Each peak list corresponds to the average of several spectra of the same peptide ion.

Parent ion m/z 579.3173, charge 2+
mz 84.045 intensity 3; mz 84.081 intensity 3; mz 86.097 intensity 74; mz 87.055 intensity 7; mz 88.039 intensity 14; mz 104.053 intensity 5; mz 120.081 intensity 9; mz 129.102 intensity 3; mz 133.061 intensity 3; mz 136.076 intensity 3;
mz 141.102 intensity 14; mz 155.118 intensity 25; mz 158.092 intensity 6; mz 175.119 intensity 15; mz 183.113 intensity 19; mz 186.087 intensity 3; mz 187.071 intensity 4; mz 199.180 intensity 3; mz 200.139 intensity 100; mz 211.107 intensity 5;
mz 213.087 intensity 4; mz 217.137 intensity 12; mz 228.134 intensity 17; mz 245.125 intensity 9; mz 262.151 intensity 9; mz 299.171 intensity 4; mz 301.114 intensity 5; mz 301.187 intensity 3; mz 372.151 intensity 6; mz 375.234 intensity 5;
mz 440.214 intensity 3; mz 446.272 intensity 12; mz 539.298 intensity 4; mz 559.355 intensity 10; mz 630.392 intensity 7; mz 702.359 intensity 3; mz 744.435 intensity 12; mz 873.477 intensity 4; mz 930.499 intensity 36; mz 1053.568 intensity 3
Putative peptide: NIGENALAISR
Assignment confidence: near certain
Modified residues: none; Molecular formula: C48H84N16O17; Calculated monoisotopic mass: 1156.6200 Da; Explained intensity: 73%; Cleavages seen: 9 of 10; Order not fixed by the main ion series: N1-I2
Assigned peaks: 175.119 -> y1 | 262.151 -> y2 | 375.234 -> y3 | 446.272 -> y4 | 559.355 -> y5 | 630.392 -> y6 | 744.435 -> y7 | 873.477 -> y8 | 930.499 -> y9 | 228.134 -> b2 | 158.092 -> y1-NH3 | 245.125 -> y2-NH3 | 211.107 -> b2-NH3 | 87.055 -> a1 | 200.139 -> a2 | 186.087 -> NA internal | 187.071 -> GE internal | 299.171 -> NAL internal | 301.114 -> GEN internal | 372.151 -> GENA internal | 84.045 -> imm. E-H2O | 86.097 -> imm. L/I

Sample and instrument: The sample originates from Escherichia coli. Fragmentation method: HCD.